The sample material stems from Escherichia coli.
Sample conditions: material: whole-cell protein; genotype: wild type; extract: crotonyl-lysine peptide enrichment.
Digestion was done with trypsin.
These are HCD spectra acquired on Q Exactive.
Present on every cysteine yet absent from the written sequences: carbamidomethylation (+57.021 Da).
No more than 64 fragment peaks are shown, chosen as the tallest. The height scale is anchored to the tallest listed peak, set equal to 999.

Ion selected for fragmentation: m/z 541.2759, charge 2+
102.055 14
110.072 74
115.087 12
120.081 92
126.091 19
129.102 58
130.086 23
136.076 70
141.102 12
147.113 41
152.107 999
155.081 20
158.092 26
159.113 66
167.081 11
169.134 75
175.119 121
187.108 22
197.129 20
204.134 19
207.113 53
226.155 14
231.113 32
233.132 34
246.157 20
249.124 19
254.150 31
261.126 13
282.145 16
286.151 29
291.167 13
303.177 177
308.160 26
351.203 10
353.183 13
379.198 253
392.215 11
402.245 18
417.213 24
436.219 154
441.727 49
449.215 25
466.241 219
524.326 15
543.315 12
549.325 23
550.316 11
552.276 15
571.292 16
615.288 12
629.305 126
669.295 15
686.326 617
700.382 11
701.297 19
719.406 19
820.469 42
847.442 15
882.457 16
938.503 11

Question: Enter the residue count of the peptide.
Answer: 9 residues long.

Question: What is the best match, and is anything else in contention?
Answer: QAK[Crotonyl]GYYGAR (confident)

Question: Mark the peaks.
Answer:
mz,ion
175.119,y1 +R
246.157,y2 +A
303.177,y3 +G
466.241,y4 +Y
629.305,y5 +Y
686.326,y6 +G
441.727,y7^2 +K[Crotonyl]
158.092,y1-17
286.151,y3-17
449.215,y4-17
669.295,y6-17
379.198,b3-17
436.219,b4-17
226.155,internal-K[Crotonyl]G-28
254.150,internal-K[Crotonyl]G
417.213,internal-K[Crotonyl]GY
136.076,immonium Y

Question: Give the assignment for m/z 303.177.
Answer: The ion observed at m/z 303.177 is y3. It represents the last 3 residues (GAR), charge 1+.

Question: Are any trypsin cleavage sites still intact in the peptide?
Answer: The peptide contains none.

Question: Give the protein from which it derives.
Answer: Large ribosomal subunit protein bL20 (rplT, P0A7L5), residues 20 to 28.

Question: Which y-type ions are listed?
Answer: y1, y2, y3, y4, y5, y6 and y7.